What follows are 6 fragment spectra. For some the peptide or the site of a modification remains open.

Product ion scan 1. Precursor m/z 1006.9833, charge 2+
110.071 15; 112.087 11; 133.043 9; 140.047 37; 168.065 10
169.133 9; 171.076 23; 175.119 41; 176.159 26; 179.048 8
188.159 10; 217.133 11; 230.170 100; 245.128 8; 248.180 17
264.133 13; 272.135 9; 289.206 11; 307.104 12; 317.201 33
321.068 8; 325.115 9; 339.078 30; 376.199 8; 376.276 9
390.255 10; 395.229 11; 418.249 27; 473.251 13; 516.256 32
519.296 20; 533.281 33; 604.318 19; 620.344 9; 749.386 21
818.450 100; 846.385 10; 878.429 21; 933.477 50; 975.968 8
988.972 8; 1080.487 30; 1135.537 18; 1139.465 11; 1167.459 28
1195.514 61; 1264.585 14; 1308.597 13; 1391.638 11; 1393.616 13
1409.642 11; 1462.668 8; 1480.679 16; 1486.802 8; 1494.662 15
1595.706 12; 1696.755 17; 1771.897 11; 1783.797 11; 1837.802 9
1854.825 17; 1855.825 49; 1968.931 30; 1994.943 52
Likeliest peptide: [TMT6plex]-STTTEESDDLTAPFGGR, 0.99
Matched intensity: 60% | Order not shown by the fragments: S7-D8, P13-G16
Peaks accounted for:
112.09 imm. R-NH3
175.12 y1+
217.13 int(PF-CO)
230.17 intact tag
245.13 int(PF)
272.14 y3-NH3+
289.21 a1+
317.20 b1+
390.26 a2+
418.25 b2+
516.26 y5-NH3+
519.30 b3+
533.28 y5+
604.32 y6+
620.34 b4+
749.39 b5+
818.45 y8+
878.43 b6+
933.48 y9+
1080.49 b8+
1135.54 y11+
1195.51 b9+
1264.59 y12+
1308.60 b10+
1391.64 b11-H2O+
1393.62 y13+
1409.64 b11+
1462.67 b12-H2O+
1480.68 b12+
1494.66 y14+
1595.71 y15+
1696.76 y16+

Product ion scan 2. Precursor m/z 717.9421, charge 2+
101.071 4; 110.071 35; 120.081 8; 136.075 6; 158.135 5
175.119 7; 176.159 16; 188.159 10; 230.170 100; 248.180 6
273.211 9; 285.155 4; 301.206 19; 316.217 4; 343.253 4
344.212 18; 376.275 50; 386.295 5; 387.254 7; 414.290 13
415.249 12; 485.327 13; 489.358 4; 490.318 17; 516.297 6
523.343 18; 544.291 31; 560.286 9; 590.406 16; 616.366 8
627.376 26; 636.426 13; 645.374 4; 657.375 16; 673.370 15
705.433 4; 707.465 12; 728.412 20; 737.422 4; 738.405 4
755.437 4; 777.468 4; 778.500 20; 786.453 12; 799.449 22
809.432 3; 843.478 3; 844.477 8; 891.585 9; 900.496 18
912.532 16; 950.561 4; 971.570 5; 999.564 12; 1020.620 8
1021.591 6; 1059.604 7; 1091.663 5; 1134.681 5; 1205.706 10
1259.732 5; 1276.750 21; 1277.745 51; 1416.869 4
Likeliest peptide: [TMT6plex]-AIAMLDTIK[TMT6plex] with an M+1 precursor, 0.90
Matched intensity: 32% | Order not shown by the fragments: none
Peaks accounted for:
230.17 intact tag
273.21 a1+
301.21 b1+
344.21 y4-H2O++
376.28 y1+
386.30 a2+
414.29 b2+
485.33 b3+
489.36 y2+
590.41 y3+
616.37 b4+
705.43 y4+
844.48 b6+

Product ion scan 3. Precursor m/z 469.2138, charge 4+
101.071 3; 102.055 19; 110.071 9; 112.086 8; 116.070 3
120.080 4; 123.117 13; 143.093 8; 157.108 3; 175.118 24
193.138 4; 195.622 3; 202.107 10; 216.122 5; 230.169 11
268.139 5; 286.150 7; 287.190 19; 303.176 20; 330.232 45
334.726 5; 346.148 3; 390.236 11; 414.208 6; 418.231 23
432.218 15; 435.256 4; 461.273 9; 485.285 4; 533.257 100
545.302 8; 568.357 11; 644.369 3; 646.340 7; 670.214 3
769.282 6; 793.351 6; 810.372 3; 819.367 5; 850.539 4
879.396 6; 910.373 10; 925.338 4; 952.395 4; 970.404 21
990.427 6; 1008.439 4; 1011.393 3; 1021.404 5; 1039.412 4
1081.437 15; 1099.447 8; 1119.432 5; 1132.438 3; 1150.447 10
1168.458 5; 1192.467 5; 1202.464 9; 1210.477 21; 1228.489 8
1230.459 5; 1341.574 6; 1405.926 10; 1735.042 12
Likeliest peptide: not identified

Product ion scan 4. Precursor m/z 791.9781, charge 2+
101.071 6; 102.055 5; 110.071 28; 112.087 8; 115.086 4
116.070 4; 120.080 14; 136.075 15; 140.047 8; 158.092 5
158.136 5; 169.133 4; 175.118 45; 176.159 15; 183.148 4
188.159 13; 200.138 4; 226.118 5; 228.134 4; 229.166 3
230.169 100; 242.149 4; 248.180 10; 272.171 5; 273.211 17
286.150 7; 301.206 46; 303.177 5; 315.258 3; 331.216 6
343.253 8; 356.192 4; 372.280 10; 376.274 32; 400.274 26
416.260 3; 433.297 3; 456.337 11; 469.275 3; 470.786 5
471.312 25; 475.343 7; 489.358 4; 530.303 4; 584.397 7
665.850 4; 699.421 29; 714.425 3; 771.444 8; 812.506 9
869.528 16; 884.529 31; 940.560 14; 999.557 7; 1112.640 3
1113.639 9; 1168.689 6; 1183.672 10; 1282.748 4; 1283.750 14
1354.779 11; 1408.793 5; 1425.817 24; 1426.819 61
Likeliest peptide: [TMT6plex]-AVALDLGALNIQR, 0.99
Matched intensity: 57% | Order not shown by the fragments: none
Peaks accounted for:
101.07 imm. Q
112.09 imm. R-NH3
158.09 y1-NH3+
175.12 y1+
200.14 int(LN-CO)
228.13 int(LN)
230.17 intact tag
242.15 int(IQ)
273.21 a1+
286.15 y2-NH3+
301.21 b1+
303.18 y2+
356.19 int(NIQ)
372.28 a2+
400.27 b2+
416.26 y3+
469.28 int(LNIQ)
471.31 b3+
530.30 y4+
584.40 b4+
699.42 b5+
714.43 y6+
771.44 y7+
812.51 b6+
869.53 b7+
884.53 y8+
940.56 b8+
999.56 y9+
1112.64 y10+
1183.67 y11+
1282.75 y12+

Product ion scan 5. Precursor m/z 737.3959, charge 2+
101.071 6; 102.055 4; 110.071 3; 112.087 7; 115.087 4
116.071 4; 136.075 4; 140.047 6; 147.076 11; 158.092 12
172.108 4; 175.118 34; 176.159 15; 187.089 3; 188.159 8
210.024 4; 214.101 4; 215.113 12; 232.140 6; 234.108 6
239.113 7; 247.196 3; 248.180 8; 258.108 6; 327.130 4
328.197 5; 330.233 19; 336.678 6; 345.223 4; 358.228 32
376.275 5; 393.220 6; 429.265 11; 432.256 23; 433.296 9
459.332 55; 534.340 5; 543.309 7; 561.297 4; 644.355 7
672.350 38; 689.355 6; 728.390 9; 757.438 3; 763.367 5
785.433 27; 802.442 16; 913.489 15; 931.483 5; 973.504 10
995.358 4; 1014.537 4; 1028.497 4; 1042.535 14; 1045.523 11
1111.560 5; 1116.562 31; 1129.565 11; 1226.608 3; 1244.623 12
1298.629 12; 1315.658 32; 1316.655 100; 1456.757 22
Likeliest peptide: [TMT6plex]-QANEIQESLGR, 0.99
Matched intensity: 51% | Order not shown by the fragments: none
Peaks accounted for:
101.07 imm. Q
102.06 imm. E
112.09 imm. R-NH3
158.09 y1-NH3+
175.12 y1+
215.11 y2-NH3+
232.14 y2+
258.11 int(QE)
328.20 y3-NH3+
330.23 a1+
345.22 y3+
358.23 b1+
429.27 b2+
432.26 y4+
543.31 b3+
561.30 y5+
644.36 a4+
672.35 b4+
689.36 y6+
728.39 parent-H2O++
757.44 a5+
785.43 b5+
802.44 y7+
913.49 b6+
931.48 y8+
1014.54 a7+
1028.50 y9-NH3+
1042.54 b7+
1045.52 y9+
1111.56 b8-H2O+
1116.56 y10+
1129.57 b8+

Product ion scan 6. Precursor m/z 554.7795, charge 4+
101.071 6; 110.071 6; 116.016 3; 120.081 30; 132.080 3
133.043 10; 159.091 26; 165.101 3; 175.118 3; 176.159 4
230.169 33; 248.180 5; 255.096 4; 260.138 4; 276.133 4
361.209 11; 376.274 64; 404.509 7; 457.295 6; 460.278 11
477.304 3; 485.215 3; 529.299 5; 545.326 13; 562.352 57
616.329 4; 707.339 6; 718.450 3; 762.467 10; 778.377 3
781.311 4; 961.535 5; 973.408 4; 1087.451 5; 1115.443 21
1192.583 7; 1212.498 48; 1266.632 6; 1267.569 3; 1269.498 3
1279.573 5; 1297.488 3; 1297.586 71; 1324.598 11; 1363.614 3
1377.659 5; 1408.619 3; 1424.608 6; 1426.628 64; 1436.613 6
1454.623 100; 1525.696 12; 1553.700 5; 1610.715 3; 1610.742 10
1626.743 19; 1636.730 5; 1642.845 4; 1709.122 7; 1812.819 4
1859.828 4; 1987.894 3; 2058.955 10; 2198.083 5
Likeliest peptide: not identified

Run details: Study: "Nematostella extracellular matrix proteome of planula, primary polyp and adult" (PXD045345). Sample: Nematostella vectensis. Cleaved with trypsin. Source instrument: Q Exactive.